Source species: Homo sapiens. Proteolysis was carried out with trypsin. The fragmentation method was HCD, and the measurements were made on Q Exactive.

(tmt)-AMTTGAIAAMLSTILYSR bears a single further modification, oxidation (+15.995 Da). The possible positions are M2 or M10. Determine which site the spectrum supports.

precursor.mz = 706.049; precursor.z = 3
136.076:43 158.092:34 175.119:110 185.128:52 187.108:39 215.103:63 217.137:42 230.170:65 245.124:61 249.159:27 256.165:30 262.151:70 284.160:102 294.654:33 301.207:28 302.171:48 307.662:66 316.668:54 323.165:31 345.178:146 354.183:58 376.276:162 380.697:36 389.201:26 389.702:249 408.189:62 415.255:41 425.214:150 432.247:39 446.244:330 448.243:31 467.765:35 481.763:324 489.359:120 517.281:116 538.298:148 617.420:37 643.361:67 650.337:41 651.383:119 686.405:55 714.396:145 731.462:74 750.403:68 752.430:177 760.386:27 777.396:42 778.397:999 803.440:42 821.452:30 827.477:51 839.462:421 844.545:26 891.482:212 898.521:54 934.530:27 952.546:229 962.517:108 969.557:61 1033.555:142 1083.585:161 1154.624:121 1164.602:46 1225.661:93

When tested against b6 at 778.397, b7 at 891.482 and y9 at 1083.585, the placement at M2 holds and the placement at M10 does not. The modified residue is M2: (tmt)-AM(ox)TTGAIAAMLSTILYSR.

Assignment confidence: 0.99
Peak assignments:
175.119,y1
262.151,y2
425.214,y3
538.298,y4
651.383,y5
752.430,y6
839.462,y7
952.546,y8
1083.585,y9
1154.624,y10
1225.661,y11
301.207,b1
448.243,b2
650.337,b4
778.397,b6
891.482,b7
962.517,b8
1033.555,b9
1164.602,b10
158.092,y1-NH3
245.124,y2-NH3
408.189,y3-NH3
821.452,y7-H2O
934.530,y8-H2O
643.361,b5-CH4SO
714.396,b6-CH4SO
760.386,b6-H2O
827.477,b7-CH4SO
898.521,b8-CH4SO
969.557,b9-CH4SO
750.403,a6
185.128,internal-AI
256.165,internal-AIA
284.160,internal-LST-H2O
302.171,internal-LST
415.255,internal-LSTI
136.076,immonium Y
230.170,whole tag